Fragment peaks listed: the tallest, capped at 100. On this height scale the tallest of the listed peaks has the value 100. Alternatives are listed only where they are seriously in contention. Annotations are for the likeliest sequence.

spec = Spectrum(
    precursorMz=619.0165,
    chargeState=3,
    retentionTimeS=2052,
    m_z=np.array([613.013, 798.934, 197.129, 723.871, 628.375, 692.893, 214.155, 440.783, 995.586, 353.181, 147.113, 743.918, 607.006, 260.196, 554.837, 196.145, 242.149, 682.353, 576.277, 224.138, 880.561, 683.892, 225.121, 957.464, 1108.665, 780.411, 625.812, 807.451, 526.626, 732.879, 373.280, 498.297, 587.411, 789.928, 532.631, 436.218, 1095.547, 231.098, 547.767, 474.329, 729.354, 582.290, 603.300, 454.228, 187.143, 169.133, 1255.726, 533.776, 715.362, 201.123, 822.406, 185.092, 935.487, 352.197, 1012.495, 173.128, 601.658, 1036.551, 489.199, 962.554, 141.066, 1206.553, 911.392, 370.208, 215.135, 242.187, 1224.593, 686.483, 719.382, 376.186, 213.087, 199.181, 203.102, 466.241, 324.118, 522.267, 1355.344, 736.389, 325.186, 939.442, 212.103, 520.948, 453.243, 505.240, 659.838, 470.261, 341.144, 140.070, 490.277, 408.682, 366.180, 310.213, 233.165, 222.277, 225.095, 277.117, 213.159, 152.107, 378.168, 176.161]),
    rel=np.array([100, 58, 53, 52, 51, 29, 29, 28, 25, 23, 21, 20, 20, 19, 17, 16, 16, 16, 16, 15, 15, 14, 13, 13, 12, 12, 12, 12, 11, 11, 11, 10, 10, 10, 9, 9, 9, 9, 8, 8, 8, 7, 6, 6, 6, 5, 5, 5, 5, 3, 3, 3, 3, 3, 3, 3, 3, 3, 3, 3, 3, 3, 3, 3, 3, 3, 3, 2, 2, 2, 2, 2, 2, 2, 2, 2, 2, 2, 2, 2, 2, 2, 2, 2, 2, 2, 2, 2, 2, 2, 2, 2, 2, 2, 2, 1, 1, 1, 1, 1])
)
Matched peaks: 147.113 = y1+, 260.196 = y2+, 373.280 = y3+, 187.143 = y3++, 474.329 = y4+, 587.411 = y5+, 686.483 = y6+, 880.561 = y8+, 440.783 = y8++, 995.586 = y9+, 498.297 = y9++, 1108.665 = y10+, 554.837 = y10++, 1255.726 = y11+, 628.375 = y11++, 692.893 = y12++, 807.451 = y14++, 242.149 = b2+, 370.208 = b3+, 242.187 = y2-H2O+, 683.892 = y12-H2O++, 798.934 = y14-NH3++, 224.138 = b2-H2O+, 225.121 = b2-NH3+, 352.197 = b3-H2O+, 353.181 = b3-NH3+, 453.243 = b4-H2O+, 454.228 = b4-NH3+, 582.290 = b5-H2O+, 729.354 = b6-H2O+, 957.464 = b8-H2O+, 547.767 = b9-H2O++, 576.277 = b10-H2O++, 625.812 = b11-H2O++, 682.353 = b12-H2O++, 732.879 = b13-H2O++, 214.155 = a2+, 613.013 = precursor-H2O+++, 203.102 = int(TE-CO), 213.087 = int(TE-H2O), 213.159 = int(VL), 231.098 = int(TE), 277.117 = int(EF), 376.186 = int(FLD), 378.168 = int(TEF)
Candidate: QLQTEFLDHGVLTLLK (confidence 0.99)
Chemical formula: C85H139N21O25 | Theoretical neutral mass: 1854.0251 Da | Mass error: +1.4 ppm | Matched intensity: 67% | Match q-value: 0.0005 | Precursor neutral mass: 1854.028 Da | Stretches of unproven order: Q1-L2, H9-G10

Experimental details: The sample was sourced from Arabidopsis thaliana. Proteolysis was carried out with trypsin.